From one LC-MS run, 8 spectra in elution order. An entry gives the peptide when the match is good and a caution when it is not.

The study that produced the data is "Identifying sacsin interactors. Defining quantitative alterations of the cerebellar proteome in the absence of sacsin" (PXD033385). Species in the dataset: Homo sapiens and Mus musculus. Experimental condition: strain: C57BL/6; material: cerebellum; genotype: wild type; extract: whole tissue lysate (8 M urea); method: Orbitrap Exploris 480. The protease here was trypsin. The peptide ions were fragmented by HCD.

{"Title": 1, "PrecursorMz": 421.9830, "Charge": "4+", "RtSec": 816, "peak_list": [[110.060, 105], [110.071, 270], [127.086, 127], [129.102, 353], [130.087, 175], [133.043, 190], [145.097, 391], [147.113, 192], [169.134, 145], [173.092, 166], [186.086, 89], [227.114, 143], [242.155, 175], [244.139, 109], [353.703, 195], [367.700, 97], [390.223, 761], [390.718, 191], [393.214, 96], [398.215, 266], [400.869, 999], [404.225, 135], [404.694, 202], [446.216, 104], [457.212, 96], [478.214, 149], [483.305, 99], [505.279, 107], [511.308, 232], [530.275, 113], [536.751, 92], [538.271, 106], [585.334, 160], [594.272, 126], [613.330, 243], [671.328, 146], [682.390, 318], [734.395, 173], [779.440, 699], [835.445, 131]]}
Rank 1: ATGQSHKPVPPT(-18.01)QVQK 35%; something unlisted 65%
Precursor neutral mass: 1683.903 Da
Peak assignments: 110.071 imm. H, 129.102 y1-H2O, 130.087 y1-NH3, 145.097 a2, 147.113 y1, 173.092 b2, 390.223 y7++, 404.225 y15++++, 505.279 PPT(-18.01)QV internal, 585.334 y5, 682.390 y6, 779.440 y7

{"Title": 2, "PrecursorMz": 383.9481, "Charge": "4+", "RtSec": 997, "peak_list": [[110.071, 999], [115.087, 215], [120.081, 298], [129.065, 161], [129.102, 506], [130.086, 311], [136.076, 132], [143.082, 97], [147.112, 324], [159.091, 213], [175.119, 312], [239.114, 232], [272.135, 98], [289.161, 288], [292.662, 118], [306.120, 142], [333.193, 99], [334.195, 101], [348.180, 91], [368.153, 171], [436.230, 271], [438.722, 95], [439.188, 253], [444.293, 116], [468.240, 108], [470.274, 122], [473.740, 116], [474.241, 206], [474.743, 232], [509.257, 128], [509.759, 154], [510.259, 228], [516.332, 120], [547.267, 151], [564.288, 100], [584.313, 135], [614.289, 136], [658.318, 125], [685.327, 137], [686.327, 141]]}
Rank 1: LREANQQQQFNR with an M+1 precursor 99%
Modified residues: none
Explained intensity: 25%
Backbone bonds with an ion: 6 of 11
Precursor neutral mass: 1531.763 Da (M+1 peak)
Peak assignments: 120.081 imm. F, 175.119 y1, 272.135 y2-NH3, 289.161 y2, 292.662 b5++, 348.180 b6-NH3++, 436.230 y3, 470.274 b4, 547.267 y4-NH3, 564.288 y4, 584.313 b5

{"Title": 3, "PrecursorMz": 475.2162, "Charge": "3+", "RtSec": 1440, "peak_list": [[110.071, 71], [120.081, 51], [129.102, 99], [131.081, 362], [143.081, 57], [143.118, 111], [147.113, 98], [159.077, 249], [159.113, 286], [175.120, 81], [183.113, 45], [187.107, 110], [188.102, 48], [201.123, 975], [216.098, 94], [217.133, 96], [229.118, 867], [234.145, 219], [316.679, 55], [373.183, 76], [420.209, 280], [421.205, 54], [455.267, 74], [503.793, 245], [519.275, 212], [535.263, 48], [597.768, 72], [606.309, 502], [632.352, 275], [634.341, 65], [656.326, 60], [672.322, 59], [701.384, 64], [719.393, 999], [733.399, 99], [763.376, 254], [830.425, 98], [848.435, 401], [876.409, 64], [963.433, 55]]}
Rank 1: SAAGSSSGFHSW(+15.99)AR 55%; SAAGSSSGFH(+15.99)SWAR 20%; something unlisted 25%
Precursor neutral mass: 1422.627 Da
Peak assignments (top candidate): 110.071 imm. H, 120.081 imm. F, 131.081 a2, 159.077 b2, 175.120 y1, 535.263 y4, 597.768 y11++, 672.322 y5, 876.409 y7

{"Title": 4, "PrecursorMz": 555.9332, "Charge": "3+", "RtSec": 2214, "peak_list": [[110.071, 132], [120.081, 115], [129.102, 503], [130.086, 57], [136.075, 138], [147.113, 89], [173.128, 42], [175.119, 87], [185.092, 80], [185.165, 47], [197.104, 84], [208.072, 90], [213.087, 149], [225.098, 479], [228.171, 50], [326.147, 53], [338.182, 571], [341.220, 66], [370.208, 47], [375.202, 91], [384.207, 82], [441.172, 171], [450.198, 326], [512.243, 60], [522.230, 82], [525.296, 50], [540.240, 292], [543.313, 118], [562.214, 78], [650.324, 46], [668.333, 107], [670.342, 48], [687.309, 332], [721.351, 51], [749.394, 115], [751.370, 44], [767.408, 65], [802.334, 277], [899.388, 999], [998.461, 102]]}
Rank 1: SHTDVKVPDFSDYR 99%
Modified residues: none
Explained intensity: 81%
Backbone bonds with an ion: 10 of 13
Precursor neutral mass: 1664.778 Da
Peak assignments: 110.071 imm. H, 120.081 imm. F, 136.075 imm. Y, 175.119 y1, 185.092 PD-CO internal, 197.104 a2, 213.087 PD internal, 225.098 b2, 228.171 VK internal, 326.147 b3, 338.182 y2, 375.202 b7-H2O++, 384.207 b7++, 441.172 b4, 450.198 y7++, 512.243 a5, 522.230 b5-H2O, 540.240 b5, 562.214 PDFSD internal, 650.324 b6-H2O, 668.333 b6, 687.309 y5, 721.351 y12++, 749.394 b7-H2O, 767.408 b7, 802.334 y6, 899.388 y7, 998.461 y8

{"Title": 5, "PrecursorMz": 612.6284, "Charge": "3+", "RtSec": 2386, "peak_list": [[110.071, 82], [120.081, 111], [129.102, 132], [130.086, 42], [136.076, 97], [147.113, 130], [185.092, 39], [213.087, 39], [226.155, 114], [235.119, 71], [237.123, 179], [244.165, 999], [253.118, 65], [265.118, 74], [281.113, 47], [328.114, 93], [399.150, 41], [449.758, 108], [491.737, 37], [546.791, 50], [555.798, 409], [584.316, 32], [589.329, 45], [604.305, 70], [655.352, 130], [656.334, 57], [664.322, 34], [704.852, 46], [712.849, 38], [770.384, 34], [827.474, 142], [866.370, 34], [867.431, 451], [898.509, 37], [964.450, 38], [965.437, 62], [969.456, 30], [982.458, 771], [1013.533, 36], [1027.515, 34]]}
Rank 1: EASHRNQLRYSESMK 35%; something unlisted 65%
Precursor neutral mass: 1834.863 Da
Peak assignments: 110.071 imm. H, 129.102 y1-H2O, 130.086 y1-NH3, 136.076 imm. Y, 147.113 y1, 546.791 b9++

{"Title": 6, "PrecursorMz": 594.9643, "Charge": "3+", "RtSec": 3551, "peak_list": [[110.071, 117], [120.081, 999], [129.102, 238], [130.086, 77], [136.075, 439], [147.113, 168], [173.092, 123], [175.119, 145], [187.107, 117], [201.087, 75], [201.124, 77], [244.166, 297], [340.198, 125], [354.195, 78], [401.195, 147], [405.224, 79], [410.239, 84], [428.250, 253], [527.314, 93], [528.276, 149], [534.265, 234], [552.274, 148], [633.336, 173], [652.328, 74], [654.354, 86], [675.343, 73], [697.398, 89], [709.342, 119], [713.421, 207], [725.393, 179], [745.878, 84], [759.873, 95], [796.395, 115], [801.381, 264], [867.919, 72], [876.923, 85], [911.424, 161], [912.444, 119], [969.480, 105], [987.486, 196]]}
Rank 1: GRELPTAFDYVEFT(-18.01)R 85%; something unlisted 15%
Modified residues: dehydration on T14
Explained intensity: 49%
Backbone bonds with an ion: 8 of 14
Precursor neutral mass: 1781.871 Da
Peak assignments: 120.081 imm. F, 136.075 imm. Y, 173.092 TA internal, 175.119 y1, 354.195 b7-H2O++, 405.224 y3, 534.265 y4, 633.336 y5, 654.354 b6, 697.398 a7, 725.393 b7, 796.395 y6, 911.424 y7, 969.480 b9-H2O, 987.486 b9

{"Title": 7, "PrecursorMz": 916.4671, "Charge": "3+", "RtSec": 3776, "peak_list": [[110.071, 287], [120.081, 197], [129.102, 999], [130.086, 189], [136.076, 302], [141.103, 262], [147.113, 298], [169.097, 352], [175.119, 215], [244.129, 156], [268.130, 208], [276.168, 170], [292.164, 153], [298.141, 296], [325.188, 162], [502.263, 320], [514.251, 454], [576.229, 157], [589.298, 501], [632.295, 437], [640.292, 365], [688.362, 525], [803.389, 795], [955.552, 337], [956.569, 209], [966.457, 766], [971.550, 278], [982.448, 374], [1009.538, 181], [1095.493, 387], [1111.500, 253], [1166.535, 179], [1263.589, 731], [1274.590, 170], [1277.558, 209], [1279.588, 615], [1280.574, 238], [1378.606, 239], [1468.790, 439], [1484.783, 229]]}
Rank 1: YKP(+15.99)APLATLPSTLDPAEYDVSPETR 25%; YKPAP(+15.99)LATLPSTLDPAEYDVSPETR 25%; YKPAPLATLP(+15.99)STLDPAEYDVSPETR 15%; something unlisted 35%
Precursor neutral mass: 2746.379 Da
Peak assignments (top candidate): 136.076 imm. Y, 141.103 AP-CO internal, 169.097 AP internal, 175.119 y1, 276.168 y2, 292.164 b2, 298.141 PAE internal, 502.263 y4, 514.251 PSTLD internal, 576.229 PAEYD internal, 589.298 y5, 632.295 y11++, 688.362 y6, 803.389 y7, 966.457 y8, 971.550 b9, 1095.493 y9, 1166.535 y10, 1263.589 y11, 1378.606 y12, 1484.783 b14

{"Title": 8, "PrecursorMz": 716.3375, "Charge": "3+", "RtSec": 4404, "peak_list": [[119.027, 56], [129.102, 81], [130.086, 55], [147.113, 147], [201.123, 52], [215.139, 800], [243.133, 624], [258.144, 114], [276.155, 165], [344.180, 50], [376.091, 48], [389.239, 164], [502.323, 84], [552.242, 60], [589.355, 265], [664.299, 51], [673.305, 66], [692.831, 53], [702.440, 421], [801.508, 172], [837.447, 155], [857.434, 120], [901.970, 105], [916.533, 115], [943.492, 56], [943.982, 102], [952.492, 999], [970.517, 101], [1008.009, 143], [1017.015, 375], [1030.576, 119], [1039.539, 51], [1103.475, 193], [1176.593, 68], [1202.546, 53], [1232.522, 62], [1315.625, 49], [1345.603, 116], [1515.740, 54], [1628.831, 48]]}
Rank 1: ERTEEPMETEPKGAADVEK with an M+1 precursor 60%; something unlisted 40%
Precursor neutral mass: 2145.991 Da (M+1 peak)
Peak assignments: 129.102 y1-H2O, 130.086 y1-NH3, 147.113 y1, 258.144 y2-H2O, 276.155 y2, 552.242 b9++, 1103.475 b9, 1232.522 b10